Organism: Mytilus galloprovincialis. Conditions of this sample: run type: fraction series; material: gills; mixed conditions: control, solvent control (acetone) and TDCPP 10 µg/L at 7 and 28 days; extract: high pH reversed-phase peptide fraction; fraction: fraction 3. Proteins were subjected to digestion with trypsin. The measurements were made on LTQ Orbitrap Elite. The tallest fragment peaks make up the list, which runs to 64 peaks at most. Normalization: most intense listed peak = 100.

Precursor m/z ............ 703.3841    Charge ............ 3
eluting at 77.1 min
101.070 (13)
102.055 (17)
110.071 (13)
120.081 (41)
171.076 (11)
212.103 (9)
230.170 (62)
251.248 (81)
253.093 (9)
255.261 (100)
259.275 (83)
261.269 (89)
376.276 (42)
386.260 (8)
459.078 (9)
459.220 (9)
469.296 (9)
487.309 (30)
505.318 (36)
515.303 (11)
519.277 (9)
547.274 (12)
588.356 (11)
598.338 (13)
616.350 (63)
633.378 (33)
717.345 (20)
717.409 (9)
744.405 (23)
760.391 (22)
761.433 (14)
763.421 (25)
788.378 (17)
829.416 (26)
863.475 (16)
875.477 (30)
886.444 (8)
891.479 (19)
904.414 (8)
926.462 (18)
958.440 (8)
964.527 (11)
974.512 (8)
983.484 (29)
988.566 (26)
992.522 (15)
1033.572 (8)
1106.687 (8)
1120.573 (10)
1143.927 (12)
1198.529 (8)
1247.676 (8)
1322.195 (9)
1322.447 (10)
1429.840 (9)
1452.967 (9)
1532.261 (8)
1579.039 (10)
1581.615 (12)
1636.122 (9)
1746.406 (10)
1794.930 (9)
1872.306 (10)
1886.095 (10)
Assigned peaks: 376.276 is y1 +K[TMT6plex] | 505.318 is y2 +E | 633.378 is y3 +Q | 761.433 is y4 +Q | 875.477 is y5 +N | 988.566 is y6 +L | 487.309 is b2 +EK[TMT6plex] | 616.350 is b3 +E | 763.421 is b4 +F | 891.479 is b5 +Q | 992.522 is b6 +T | 1120.573 is b7 +Q | 744.405 is y4-NH3 | 469.296 is b2-H2O | 598.338 is b3-H2O | 974.512 is b6-H2O | 102.055 is a1 | 588.356 is a3 | 964.527 is a6 | 101.070 is immonium Q | 120.081 is immonium F | 230.170 is cleaved tag
Candidate: EK[TMT6plex]EFQTQLNQQEK[TMT6plex] (secure, 99%)
Modified residues: a TMT 6/10/11-plex tag on K2 and a TMT 6/10/11-plex tag on K13
Theoretical neutral mass: 2107.1315 Da
Matched intensity: 41%
Cleavages seen: 11 of 12
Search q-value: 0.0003
From protein: Fused (MGAL_10B022898, A0A8B6E5F5)
Position in protein: 1105-1117
Neutral mass: 2107.130 Da
Order not shown by the fragments: E1-K2